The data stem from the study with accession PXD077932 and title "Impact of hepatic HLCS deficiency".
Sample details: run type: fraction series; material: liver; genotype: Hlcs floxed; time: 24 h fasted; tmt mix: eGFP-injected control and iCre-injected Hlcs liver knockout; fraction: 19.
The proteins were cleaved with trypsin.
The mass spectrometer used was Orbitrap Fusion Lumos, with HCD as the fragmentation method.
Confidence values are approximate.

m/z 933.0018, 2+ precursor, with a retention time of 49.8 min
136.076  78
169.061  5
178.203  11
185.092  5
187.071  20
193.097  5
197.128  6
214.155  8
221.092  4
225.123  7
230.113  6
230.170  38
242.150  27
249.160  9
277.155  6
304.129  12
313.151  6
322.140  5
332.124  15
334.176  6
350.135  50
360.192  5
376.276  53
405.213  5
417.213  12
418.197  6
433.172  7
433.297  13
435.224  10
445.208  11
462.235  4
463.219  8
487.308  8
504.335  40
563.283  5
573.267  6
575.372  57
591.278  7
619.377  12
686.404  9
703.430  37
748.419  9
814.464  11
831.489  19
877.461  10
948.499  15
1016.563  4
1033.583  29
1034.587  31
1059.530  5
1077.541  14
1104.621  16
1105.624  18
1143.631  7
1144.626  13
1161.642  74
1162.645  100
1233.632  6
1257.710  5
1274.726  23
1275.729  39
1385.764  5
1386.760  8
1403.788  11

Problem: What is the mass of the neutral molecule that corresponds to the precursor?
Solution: The calculation (m/z − 1.00728) × 2 returns 1863.989 Da.

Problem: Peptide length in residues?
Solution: 15 amino acid residues.

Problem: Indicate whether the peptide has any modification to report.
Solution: Yep: a TMT 6/10/11-plex tag on K15.

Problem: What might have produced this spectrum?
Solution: {"EGYLQIGATTQQAQK[+229.1629]": "confident"}

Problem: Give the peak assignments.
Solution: y1 376.276, y2 504.335, y3 575.372, y4 703.430, y5 831.489, y7 1033.583, y8 1104.621, y9 1161.642, y10 1274.726, b2 187.071, b3 350.135, b4 463.219, b5 591.278, y2-17 487.308, y4-17 686.404, y5-17 814.464, y7-17 1016.563, y9-18 1143.631, y9-17 1144.626, y10-17 1257.710, y11-17 1385.764, b2-18 169.061, b3-18 332.124, b4-18 445.208, b5-18 573.267, a3 322.140, a4 435.224, a5 563.283, internal GY-28 193.097, internal LQ-28 214.155, internal GY 221.092, internal TQ 230.113, internal LQ 242.150, internal YL-28 249.160, internal YL 277.155, internal GYL 334.176, internal YLQ 405.213, internal GYLQ 462.235, immonium Y 136.076, whole tag 230.170, y7 M+1 1034.587, y8 M+1 1105.624, y9 M+1 1162.645, y11-17 M+1 1386.760

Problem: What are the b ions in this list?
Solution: b2, b3, b4 and b5.

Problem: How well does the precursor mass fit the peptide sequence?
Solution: Since the calculated m/z is 933.0019, the error works out to -0.2 ppm.

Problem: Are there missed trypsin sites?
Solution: None.

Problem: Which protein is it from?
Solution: Carboxylesterase 1E (Ces1e, Q64176), residues 523 to 537.